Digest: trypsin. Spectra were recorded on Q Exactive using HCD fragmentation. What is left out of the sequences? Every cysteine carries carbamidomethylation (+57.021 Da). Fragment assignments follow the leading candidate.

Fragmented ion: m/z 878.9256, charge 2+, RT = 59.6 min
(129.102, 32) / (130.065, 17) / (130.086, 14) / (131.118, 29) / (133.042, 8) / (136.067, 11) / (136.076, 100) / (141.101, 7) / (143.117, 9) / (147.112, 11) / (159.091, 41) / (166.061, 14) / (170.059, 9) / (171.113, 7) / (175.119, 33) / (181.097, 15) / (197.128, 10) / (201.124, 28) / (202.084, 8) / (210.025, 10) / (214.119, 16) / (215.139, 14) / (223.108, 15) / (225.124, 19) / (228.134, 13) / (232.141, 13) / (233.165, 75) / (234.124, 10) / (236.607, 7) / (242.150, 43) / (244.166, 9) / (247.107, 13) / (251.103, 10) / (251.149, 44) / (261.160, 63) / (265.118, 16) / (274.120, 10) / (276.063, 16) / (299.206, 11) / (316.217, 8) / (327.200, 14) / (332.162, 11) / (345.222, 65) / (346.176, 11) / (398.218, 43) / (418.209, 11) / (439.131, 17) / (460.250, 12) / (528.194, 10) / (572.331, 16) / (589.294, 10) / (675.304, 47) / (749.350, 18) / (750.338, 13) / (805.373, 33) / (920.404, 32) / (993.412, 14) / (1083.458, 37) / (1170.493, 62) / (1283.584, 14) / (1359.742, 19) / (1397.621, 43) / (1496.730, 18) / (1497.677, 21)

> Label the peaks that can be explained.
175.119 = y1, 345.222 = y3, 460.250 = y4, 589.294 = y5, 805.373 = y7, 920.404 = y8, 1083.458 = y9, 1170.493 = y10, 1283.584 = y11, 1397.621 = y13, 261.160 = b2, 233.165 = a2, 143.117 = int(GL-CO), 171.113 = int(GL), 201.124 = int(LS), 214.119 = int(VGG), 223.108 = int(SY-CO), 228.134 = int(GGL), 251.103 = int(SY), 136.076 = immonium Y

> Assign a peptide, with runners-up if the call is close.
LFVGGLSYDTDEDGLR
Confidence: 99%

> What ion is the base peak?
m/z 136.076, ion immonium Y, the immonium ion of tyrosine.

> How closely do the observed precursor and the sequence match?
From the calculated m/z, 878.9230, an error of +2.9 ppm follows.

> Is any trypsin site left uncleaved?
None were missed.